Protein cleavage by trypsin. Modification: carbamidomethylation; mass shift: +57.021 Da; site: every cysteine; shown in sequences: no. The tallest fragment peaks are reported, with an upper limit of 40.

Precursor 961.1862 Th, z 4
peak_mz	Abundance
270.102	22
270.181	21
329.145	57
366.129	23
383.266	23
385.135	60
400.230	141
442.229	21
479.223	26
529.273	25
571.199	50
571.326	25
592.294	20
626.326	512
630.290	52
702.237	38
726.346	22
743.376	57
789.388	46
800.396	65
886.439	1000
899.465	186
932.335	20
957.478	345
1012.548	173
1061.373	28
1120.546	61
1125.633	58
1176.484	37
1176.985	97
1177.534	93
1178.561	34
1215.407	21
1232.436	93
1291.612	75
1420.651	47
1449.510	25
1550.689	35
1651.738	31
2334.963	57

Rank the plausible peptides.
AQELGMIGVILYSDPGDDGEMTEENGYAPYPEGPAR
Match probability: 99%

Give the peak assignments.
400.23 (y4); 529.27 (y5); 626.33 (y6); 789.39 (y7); 886.44 (y8); 957.48 (y9); 1120.55 (y10); 1291.61 (y12); 1420.65 (y13); 1176.48 (y22++); 329.15 (b3); 442.23 (b4); 630.29 (b6); 743.38 (b7); 800.40 (b8); 899.47 (b9); 1012.55 (b10); 1125.63 (b11); 2334.96 (y22-NH3); 726.35 (b7-NH3); 270.18 (internal IGV); 366.13 (internal YSD); 383.27 (internal IGVI); 385.14 (internal DPGD); 571.20 (internal PGDDGE); 1176.99 (y22++ iso1)

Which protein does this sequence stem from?
Uncharacterized protein (SMACR_02840, A0A8S8ZV32), residues 241 to 276.

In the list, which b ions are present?
b3, b4, b6, b7, b8, b9, b10 and b11.

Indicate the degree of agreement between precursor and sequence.
The calculated m/z equals 961.1856; accordingly, the error equals +0.6 ppm.

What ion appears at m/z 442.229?
The ion at m/z 442.229 is b4, corresponding to the first 4 residues (AQEL), charge 1+.